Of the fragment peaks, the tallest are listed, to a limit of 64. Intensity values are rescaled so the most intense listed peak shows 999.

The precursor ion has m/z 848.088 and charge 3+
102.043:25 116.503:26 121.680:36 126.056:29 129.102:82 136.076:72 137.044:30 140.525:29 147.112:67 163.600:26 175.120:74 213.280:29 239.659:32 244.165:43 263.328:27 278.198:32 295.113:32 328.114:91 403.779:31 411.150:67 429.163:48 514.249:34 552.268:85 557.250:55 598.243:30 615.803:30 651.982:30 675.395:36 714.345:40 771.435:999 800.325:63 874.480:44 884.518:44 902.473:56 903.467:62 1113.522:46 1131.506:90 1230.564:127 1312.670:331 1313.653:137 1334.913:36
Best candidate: EKKEEEGDSVVPDDTLPSAAAVQK
Confidence: 60%
Alternative assignments: none close
Neutral mass: 2541.242 Da
What each peak is: {"y8+": 771.435, "y13+": 1312.670, "b11+": 1230.564, "internal PDD": 328.114, "b10+": 1131.506, "y1-H2O+": 129.102, "y1+": 147.112, "b10-H2O++": 557.250, "internal PDDT": 429.163, "y9+": 884.518, "b11++": 615.803}

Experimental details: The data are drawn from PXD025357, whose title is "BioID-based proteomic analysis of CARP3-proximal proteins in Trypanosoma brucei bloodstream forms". The sample was taken from Trypanosoma brucei. The sample: material: cells; time: bloodstream form. Digestion protease: trypsin. The mass spectrometer used for acquisition was Q Exactive. Note that fragments of known charge are reported as if singly charged.